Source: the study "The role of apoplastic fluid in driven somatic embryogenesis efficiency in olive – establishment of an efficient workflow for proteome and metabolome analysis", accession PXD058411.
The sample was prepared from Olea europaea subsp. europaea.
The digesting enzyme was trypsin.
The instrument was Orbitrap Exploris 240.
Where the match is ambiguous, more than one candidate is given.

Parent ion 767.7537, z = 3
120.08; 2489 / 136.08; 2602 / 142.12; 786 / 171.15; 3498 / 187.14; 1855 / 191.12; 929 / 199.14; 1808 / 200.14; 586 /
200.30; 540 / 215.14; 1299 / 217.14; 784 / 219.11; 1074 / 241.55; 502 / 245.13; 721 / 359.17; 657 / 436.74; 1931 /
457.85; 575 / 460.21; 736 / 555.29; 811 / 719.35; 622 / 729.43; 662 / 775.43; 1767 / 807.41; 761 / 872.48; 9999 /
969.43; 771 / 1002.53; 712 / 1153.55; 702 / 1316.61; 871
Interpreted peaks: 775.43 [y7] | 872.48 [y8] | 436.74 [y8^2] | 219.11 [b2] | 729.43 [b7] | 1002.53 [b10] | 191.12 [a2] | 120.08 [immonium F]
Assignment: AFIGINIGTDISNLPSATDIIR (60%)